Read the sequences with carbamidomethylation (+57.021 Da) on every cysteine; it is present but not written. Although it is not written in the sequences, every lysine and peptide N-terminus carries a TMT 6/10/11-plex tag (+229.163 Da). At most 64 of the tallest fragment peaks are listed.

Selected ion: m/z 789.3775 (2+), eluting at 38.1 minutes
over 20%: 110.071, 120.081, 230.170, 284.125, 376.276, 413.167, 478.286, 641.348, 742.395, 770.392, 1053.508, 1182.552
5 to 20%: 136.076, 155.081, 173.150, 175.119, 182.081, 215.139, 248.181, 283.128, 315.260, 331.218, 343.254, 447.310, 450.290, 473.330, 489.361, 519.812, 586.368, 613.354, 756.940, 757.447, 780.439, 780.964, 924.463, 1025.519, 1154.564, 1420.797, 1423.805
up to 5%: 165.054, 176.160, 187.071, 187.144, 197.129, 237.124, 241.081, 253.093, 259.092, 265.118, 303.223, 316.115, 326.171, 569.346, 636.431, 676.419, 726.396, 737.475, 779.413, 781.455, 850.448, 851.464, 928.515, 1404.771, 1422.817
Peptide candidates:
- TFYEPGEEITY	90%
Modified residues: only the fixed ones
Formula: C71[13C]4H105N12[15N]O24
Calculated mass: 1576.7500 Da
Error: -6.0 ppm
Share of listed intensity explained: 68%
Cleavages seen: 9 of 10
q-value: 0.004
Taxon: Homo sapiens
Precursor neutral mass: 1576.740 Da
Annotation:
770.392	b4
230.170	whole tag
641.348	b3
120.081	imm(F)
1053.508	b7
1182.552	b8
478.286	b2
284.125	int EPG
742.395	a4
413.167	int EPGE
182.081	y1
283.128	y2
924.463	b6
331.218	b1
136.076	imm(Y)
613.354	a3
155.081	int PG
215.139	int IT
1025.519	a7
450.290	a2
187.144	int IT-CO
187.071	int GE
241.081	int EE-H2O
265.118	y2-H2O
316.115	int GEE
259.092	int EE
197.129	int IT-H2O
303.223	a1

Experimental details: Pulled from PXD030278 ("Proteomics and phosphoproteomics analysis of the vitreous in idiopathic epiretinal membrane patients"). The sample was obtained from Homo sapiens. Sample details: material: vitreous humor. Enzyme used for proteolysis: trypsin. Spectra were acquired by HCD fragmentation; the instrument was Orbitrap Exploris 480.